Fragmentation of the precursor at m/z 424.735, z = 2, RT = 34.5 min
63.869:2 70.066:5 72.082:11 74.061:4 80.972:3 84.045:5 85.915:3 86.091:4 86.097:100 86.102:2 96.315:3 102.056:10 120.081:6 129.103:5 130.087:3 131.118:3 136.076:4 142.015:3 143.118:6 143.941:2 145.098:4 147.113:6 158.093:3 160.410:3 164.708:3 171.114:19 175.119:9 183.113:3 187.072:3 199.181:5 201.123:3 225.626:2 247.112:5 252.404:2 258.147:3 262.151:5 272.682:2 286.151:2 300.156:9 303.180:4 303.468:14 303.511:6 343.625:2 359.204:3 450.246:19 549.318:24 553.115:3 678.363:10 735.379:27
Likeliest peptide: LGEVFQR
Chance of being right: 99%
Mods: none
Formula: C38H61N11O11
Calculated monoisotopic mass: 847.4552 Da
Cleavages seen: 6 of 6
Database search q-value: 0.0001
Protein: LD13611p (anon-EST:Posey113, Q9W4R9)
Protein's organism: Drosophila melanogaster
Neutral mass: 847.455 Da
Fragment matches: 72.082 = imm. V; 84.045 = imm. E-H2O; 86.097 = imm. L/I; 102.056 = imm. E; 120.081 = imm. F; 143.118 = a2; 158.093 = y1-NH3; 171.114 = b2; 175.119 = y1; 187.072 = internal GE; 286.151 = y2-NH3; 300.156 = b3; 303.180 = y2; 450.246 = y3; 549.318 = y4; 678.363 = y5; 735.379 = y6

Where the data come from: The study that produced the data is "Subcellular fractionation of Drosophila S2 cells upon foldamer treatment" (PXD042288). Derived from Drosophila melanogaster. Experimental condition: material: cultured cells; medium: Schneider's Drosophila medium; time: 48 h. The digesting enzyme was trypsin. The instrument in this experiment was Q Exactive HF; ions were fragmented by HCD.